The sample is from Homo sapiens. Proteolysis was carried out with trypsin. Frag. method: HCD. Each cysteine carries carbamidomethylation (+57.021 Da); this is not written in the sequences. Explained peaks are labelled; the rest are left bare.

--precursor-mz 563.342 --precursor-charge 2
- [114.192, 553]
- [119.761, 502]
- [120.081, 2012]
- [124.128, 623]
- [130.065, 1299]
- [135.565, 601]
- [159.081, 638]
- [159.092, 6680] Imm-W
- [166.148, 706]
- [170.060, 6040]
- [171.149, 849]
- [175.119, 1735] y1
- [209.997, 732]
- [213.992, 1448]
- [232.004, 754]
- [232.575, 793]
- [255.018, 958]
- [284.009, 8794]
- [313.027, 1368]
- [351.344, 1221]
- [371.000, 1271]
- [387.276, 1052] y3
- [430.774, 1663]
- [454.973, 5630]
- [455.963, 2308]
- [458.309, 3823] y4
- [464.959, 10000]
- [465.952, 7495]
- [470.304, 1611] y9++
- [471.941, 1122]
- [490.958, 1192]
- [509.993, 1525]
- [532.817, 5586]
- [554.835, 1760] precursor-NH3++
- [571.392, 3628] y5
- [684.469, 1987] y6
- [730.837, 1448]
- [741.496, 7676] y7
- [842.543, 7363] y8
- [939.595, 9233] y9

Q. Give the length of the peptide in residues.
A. 10 amino acid residues.

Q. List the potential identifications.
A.
1. WPTGLLAVLR, secure

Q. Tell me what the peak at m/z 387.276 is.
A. The peak at m/z 387.276 is y3: the last 3 residues (VLR), charge 1+.

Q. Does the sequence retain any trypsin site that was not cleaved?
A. Zero missed sites.

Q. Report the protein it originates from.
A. Transmembrane protein 223 (TMEM223, A0PJW6), residues 8 to 17.